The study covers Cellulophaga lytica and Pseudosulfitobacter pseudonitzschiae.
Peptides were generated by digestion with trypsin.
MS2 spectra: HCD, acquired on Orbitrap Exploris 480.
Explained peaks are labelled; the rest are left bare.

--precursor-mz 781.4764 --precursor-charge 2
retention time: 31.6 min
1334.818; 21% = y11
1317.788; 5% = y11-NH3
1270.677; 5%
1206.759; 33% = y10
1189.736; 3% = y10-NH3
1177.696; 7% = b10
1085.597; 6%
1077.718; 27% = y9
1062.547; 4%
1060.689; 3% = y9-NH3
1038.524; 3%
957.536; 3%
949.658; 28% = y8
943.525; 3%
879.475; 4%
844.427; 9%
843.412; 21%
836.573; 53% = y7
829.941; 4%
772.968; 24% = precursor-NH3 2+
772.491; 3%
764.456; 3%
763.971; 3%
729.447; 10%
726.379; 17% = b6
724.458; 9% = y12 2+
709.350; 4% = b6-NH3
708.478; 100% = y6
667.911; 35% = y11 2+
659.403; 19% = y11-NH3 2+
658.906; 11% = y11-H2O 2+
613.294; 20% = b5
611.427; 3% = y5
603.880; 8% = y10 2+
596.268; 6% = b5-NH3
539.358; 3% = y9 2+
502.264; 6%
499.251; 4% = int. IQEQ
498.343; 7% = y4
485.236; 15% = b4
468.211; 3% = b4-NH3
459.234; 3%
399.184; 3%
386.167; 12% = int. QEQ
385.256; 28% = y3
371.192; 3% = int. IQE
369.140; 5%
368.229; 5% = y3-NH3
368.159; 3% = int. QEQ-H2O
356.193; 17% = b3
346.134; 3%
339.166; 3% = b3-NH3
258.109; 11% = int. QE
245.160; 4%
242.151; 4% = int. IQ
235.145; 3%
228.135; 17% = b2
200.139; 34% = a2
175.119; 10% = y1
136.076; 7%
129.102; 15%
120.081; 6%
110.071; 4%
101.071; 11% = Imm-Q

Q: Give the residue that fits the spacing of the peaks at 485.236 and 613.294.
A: The spacing comes out at 128.058. That corresponds to glutamine (Q), residue mass 128.059.

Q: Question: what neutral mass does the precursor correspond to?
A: 1560.938 Da, where the mass equals 2 times (m/z − 1.00728).

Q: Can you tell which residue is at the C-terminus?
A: It is arginine (R).

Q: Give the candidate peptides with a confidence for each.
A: NIQEQIKPLLPLR
Posterior probability: 99%